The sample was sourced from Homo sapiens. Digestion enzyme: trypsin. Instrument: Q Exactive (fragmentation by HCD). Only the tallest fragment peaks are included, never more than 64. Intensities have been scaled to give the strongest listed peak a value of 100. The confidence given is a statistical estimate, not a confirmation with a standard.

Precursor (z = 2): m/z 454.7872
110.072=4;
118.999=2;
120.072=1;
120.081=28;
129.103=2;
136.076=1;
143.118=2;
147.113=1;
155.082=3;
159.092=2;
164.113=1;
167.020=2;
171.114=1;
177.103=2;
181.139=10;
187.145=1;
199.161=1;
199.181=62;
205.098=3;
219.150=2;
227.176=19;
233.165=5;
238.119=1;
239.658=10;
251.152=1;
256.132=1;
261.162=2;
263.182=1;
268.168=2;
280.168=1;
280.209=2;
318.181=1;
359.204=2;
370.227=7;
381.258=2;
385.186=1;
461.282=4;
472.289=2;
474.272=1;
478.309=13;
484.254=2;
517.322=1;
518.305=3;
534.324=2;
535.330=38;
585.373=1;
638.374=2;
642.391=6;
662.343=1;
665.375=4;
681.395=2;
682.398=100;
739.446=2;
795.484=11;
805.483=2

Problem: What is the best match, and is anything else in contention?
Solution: LLFGPTVR(+6.02)
How sure: confident, 99%

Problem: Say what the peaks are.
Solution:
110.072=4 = ?;
118.999=2 = ?;
120.072=1 = ?;
120.081=28 = Imm-F;
129.103=2 = ?;
136.076=1 = ?;
143.118=2 = ?;
147.113=1 = ?;
155.082=3 = internal GP;
159.092=2 = ?;
164.113=1 = y1-NH3;
167.020=2 = ?;
171.114=1 = ?;
177.103=2 = internal FG-CO;
181.139=10 = y1;
187.145=1 = ?;
199.161=1 = ?;
199.181=62 = a2;
205.098=3 = internal FG;
219.150=2 = ?;
227.176=19 = b2;
233.165=5 = internal LF-CO;
238.119=1 = internal GPT-H2O;
239.658=10 = y4++;
251.152=1 = ?;
256.132=1 = internal GPT;
261.162=2 = internal LF;
263.182=1 = y2-NH3;
268.168=2 = y5++;
280.168=1 = ?;
280.209=2 = y2;
318.181=1 = internal LFG;
359.204=2 = ?;
370.227=7 = ?;
381.258=2 = y3;
385.186=1 = ?;
461.282=4 = y4-NH3;
472.289=2 = ?;
474.272=1 = ?;
478.309=13 = y4;
484.254=2 = ?;
517.322=1 = y5-H2O;
518.305=3 = y5-NH3;
534.324=2 = ?;
535.330=38 = y5;
585.373=1 = ?;
638.374=2 = ?;
642.391=6 = ?;
662.343=1 = ?;
665.375=4 = y6-NH3;
681.395=2 = ?;
682.398=100 = y6;
739.446=2 = ?;
795.484=11 = y7;
805.483=2 = ?

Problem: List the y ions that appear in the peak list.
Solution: y1, y2, y3, y4, y5, y6 and y7.

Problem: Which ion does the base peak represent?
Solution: The peak at m/z 682.398 comes from y6, that is, the last 6 residues (FGPTVR), charge 1+.

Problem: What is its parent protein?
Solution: Small ribosomal subunit protein uS2m (MRPS2, Q9Y399), residues 181 to 188.